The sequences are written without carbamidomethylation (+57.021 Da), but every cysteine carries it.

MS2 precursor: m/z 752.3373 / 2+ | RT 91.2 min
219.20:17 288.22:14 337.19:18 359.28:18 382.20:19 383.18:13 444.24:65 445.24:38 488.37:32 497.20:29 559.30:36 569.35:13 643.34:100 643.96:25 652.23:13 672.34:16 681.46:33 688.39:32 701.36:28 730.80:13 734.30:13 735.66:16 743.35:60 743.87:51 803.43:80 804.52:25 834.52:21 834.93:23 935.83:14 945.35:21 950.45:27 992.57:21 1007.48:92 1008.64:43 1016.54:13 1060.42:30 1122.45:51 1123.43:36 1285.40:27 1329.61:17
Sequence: FAYDGFDEAEALR (very high)
Elemental formula: C68H94N16O23
Monoisotopic mass: 1502.6678 Da
Precursor mass error: -5.1 ppm
Matched intensity: 63%
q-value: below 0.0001
Protein's organism: Prymnesium parvum
Neutral mass: 1502.660 Da
Fragment assignments: {"288.22": "y2", "359.28": "y3", "488.37": "y4", "559.30": "y5", "688.39": "y6", "803.43": "y7", "950.45": "y8", "1007.48": "y9", "1122.45": "y10", "643.34": "y11²⁺", "219.20": "b2", "382.20": "b3", "497.20": "b4", "701.36": "b6", "945.35": "b8", "1016.54": "b9", "1329.61": "b12", "743.35": "prec-H2O²⁺", "804.52": "y7 13C", "1008.64": "y9 13C", "1123.43": "y10 13C"}

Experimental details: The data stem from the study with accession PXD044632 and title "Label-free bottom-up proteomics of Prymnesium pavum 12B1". Species of origin: Prymnesium parvum. Experimental condition: strain: 12B1; material: lyophilized cell pellet; extract: tryptic peptides (urea/SDS lysate). Proteins were cut into peptides with trypsin. Mass spectrometer: Orbitrap Fusion. Fragmentation method: CID. Low-resolution MS/MS; allow 0.5 m/z on fragment masses.